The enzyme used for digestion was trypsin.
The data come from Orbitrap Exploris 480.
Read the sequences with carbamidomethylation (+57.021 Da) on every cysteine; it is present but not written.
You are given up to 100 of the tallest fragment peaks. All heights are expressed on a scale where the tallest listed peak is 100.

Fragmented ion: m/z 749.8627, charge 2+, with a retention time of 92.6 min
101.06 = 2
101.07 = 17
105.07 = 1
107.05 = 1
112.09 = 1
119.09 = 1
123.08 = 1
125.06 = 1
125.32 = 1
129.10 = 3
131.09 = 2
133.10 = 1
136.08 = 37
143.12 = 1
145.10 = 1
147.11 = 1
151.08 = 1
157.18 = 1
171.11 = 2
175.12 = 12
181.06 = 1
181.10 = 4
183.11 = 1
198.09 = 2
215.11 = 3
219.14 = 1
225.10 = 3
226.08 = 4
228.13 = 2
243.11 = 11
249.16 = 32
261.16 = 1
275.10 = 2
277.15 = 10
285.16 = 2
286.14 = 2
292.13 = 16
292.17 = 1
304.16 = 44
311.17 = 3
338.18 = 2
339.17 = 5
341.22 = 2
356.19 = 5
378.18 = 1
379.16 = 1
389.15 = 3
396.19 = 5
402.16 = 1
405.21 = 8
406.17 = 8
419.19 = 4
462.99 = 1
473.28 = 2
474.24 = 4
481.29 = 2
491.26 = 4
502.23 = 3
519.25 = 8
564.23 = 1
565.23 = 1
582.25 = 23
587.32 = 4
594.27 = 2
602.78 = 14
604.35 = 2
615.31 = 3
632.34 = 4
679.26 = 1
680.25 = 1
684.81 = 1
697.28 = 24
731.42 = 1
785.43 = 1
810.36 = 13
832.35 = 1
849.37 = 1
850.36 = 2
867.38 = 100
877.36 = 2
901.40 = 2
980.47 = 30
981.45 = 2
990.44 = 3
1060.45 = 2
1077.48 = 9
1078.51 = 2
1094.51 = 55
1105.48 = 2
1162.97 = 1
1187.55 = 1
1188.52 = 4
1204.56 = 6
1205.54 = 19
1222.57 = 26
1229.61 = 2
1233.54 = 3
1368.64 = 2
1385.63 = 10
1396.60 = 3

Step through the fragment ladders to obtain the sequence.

Precursor record: m/z 749.8627 | charge 2+ | neutral mass 1497.711 Da.

y ladder, read from the C-terminal end, beginning with water plus a proton (19.018):
y1 175.12: +156.10 = R
y2 304.16: +129.04 = E
y3 419.19: +115.03 = D
y4 582.25: +163.06 = Y
y5 697.28: +115.03 = D
y6 810.36: +113.08 = L/I
y7 867.38: +57.02 = G
y8 980.47: +113.09 = L/I
y9 1094.51: +114.04 = N
y10 1222.57: +128.06 = Q
y11 1385.63: +163.06 = Y
End of the y ladder to MH+: 113.09 = L/I

Series: b; read from: N-terminus; start: a proton (1.007):
b2 277.15: +276.14 = maybe L/I + Y; order not shown
b3 405.21: +128.06 = Q
b4 519.25: +114.04 = N
b5 632.34: +113.09 = L/I

Peptide matched to the spectrum: IYQNLGLDYDER, computed mass 1497.710 Da. The ladders do not distinguish L from I.

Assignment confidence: 0.99
Assignments:
- imm Q, 101.07
- imm R-17, 112.09
- imm Y, 136.08
- int LG-28, 143.12
- int LG, 171.11
- y1, 175.12
- int QN-28, 215.11
- int NL, 228.13
- int QN, 243.11
- a2, 249.16
- b2, 277.15
- int NLG, 285.16
- int GLD, 286.14
- int YQ, 292.13
- y2, 304.16
- int QNL, 356.19
- y3-17, 402.16
- b3, 405.21
- int YQN, 406.17
- y3, 419.19
- a4, 491.26
- b4-17, 502.23
- b4, 519.25
- y4-17, 565.23
- y4, 582.25
- y10-18^2+, 602.78
- b5-17, 615.31
- b5, 632.34
- y5-17, 680.25
- y11-17^2+, 684.81
- y5, 697.28
- y6, 810.36
- y7-18, 849.37
- y7-17, 850.36
- y7, 867.38
- y8, 980.47
- y9-17, 1077.48
- y9, 1094.51
- y10-18, 1204.56
- y10-17, 1205.54
- y10, 1222.57
- y11, 1385.63